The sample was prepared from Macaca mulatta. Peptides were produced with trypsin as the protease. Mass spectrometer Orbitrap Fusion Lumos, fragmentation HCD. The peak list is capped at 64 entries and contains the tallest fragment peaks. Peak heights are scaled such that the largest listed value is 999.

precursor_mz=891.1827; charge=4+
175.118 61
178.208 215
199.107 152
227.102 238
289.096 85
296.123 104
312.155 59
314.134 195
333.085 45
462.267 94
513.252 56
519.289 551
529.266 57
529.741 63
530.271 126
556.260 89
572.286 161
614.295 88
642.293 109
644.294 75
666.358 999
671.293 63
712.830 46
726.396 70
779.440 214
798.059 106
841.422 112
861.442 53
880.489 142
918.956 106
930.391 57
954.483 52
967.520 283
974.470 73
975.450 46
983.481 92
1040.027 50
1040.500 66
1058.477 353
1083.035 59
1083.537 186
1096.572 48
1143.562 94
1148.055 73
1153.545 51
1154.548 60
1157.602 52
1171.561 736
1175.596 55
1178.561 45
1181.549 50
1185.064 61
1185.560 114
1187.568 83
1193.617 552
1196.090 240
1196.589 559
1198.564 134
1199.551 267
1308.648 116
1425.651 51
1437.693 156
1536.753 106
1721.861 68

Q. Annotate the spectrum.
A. y1 at 175.118 | y4 at 462.267 | y5 at 519.289 | y6 at 666.358 | y7 at 779.440 | y8 at 880.489 | y9 at 967.520 | y10 at 1096.572 | y11 at 1193.617 | y12 at 1308.648 | y13 at 1437.693 | y14 at 1536.753 | y16 at 1721.861 | y16++ at 861.442 | y20++ at 1083.035 | y22++ at 1196.090 | b4 at 530.271 | b6 at 726.396 | b7 at 841.422 | b9 at 1058.477 | b9++ at 529.741 | b10 at 1171.561 | b21++ at 1185.064 | y11-H2O at 1175.596 | y18-NH3++ at 974.470 | y22-NH3++ at 1187.568 | b4-NH3 at 513.252 | b10-H2O at 1153.545 | a10 at 1143.562 | int PE-CO at 199.107 | int PE at 227.102 | int C[Carbamidomethyl]Q at 289.096 | int PES-H2O at 296.123 | int PVD at 312.155 | int PES at 314.134 | int DC[Carbamidomethyl]G at 333.085 | int PESIE at 556.260 | int PVDC[Carbamidomethyl]GI at 642.293 | b10-H2O 13C at 1154.548 | b21++ 13C at 1185.560 | y22++ 13C at 1196.589

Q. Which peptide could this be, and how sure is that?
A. LKC[Carbamidomethyl]QPVDC[Carbamidomethyl]GIPESIENGKVEDPESTLFGSVTR (0.99)